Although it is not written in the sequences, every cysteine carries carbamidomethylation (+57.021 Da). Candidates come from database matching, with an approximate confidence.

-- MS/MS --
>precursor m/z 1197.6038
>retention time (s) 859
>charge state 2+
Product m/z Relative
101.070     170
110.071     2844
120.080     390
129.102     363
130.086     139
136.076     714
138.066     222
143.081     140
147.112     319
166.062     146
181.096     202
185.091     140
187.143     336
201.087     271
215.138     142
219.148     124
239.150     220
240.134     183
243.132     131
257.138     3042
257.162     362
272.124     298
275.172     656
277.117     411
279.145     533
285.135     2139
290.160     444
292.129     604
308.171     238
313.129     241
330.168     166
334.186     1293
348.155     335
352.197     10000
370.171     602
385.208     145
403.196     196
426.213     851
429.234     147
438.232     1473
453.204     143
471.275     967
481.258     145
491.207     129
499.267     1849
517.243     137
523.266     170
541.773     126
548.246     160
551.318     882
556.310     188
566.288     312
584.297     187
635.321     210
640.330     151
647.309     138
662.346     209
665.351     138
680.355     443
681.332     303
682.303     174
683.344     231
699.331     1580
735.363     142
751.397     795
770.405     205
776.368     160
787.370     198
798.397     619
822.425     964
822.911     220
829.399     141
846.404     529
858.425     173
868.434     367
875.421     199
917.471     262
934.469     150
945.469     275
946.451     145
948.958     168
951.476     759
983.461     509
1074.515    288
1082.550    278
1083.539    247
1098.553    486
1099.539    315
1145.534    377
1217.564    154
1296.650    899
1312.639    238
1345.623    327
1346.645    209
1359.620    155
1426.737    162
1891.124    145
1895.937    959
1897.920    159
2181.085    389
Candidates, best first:
1. TIHFPSGQTLDVFEAAELYQK (firm)
Elemental formula: C110H164N26O34
Calculated monoisotopic mass: 2393.1903 Da
Intensity explained: 71%
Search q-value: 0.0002
Order not shown by the fragments: T1-I2, P5-S6, G7-Q8, T9-L10, D11-V12
Identified fragments: 101.070 [immonium Q]; 110.071 [immonium H]; 120.080 [immonium F]; 129.102 [y1-H2O]; 130.086 [y1-NH3]; 136.076 [immonium Y]; 143.081 [internal AA]; 147.112 [y1]; 185.091 [internal PS]; 187.143 [a2]; 201.087 [internal EA]; 215.138 [b2]; 243.132 [internal EL]; 257.138 [internal HF-CO]; 257.162 [y2-H2O]; 272.124 [internal EAA]; 275.172 [y2]; 277.117 [internal FE]; 285.135 [internal HF]; 292.129 [internal YQ]; 330.168 [internal TLD]; 334.186 [b3-H2O]; 348.155 [internal FEA]; 352.197 [b3]; 370.171 [internal PSGQ]; 385.208 [internal AAEL]; 429.234 [internal TLDV]; 438.232 [y3]; 481.258 [b4-H2O]; 499.267 [b4]; 551.318 [y4]; 640.330 [b12-NH3++]; 662.346 [y5-H2O]; 665.351 [b6-H2O]; 680.355 [y5]; 683.344 [b6]; 751.397 [y6]; 822.425 [y7]; 868.434 [b8]; 934.469 [y8-NH3]; 951.476 [y8]; 1082.550 [b10]; 1098.553 [y9]; 1296.650 [b12]; 1312.639 [y11]; 1895.937 [y17]

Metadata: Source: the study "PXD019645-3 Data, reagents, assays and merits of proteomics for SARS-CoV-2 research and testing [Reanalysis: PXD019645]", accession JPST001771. Sample conditions: material: cells. Digestion was done with trypsin. MS/MS acquired on Orbitrap Fusion Lumos.